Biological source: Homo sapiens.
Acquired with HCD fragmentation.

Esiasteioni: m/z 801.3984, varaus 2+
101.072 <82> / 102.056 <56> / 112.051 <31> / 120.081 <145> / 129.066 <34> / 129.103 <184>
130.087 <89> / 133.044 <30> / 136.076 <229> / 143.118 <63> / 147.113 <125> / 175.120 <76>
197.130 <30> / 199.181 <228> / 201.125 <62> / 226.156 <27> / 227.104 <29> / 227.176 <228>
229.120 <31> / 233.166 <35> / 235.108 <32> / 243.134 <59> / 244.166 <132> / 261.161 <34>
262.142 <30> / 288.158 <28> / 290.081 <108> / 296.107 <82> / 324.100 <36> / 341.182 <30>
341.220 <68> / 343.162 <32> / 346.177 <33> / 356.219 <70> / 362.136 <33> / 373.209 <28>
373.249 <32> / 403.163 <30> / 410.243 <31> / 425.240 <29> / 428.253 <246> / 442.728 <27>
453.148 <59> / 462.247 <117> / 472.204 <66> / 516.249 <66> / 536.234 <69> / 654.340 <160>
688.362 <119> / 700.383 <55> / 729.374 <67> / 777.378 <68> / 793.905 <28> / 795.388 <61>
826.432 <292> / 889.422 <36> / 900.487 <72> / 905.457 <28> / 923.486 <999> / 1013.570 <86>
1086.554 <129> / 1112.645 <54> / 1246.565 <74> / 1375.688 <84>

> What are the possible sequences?
LLQ[+0.9840]C[+57.0215]YPPPEDAAVK [0.99]

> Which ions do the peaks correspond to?
y1 147.113 | y7 729.374 | y8 826.432 | y9 923.486 | y9++ 462.247 | y10 1086.554 | y11 1246.565 | b2 227.176 | b3 356.219 | b4 516.249 | y1-H2O 129.103 | y1-NH3 130.087 | a2 199.181 | internal-PE 227.104 | internal-LQ[+0.9840] 243.134 | internal-Q[+0.9840]C[+57.0215] 290.081 | internal-C[+57.0215]Y-CO 296.107 | internal-C[+57.0215]Y 324.100 | internal-LQ[+0.9840]C[+57.0215] 403.163 | internal-Q[+0.9840]C[+57.0215]Y 453.148 | internal-PPPED 536.234 | immonium E 102.056 | immonium C(cam) 133.044 | immonium Y 136.076

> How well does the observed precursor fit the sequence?
Theoretical m/z 801.3976; mass error +1.0 ppm.

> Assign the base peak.
The peak at m/z 923.486 is y9: the last 9 residues (PPPEDAAVK), charge 1+.

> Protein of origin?
AP-2 complex subunit alpha-1 (AP2A1, O95782), residues 264 to 277.

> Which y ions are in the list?
y1, y7, y8, y9, y10 and y11.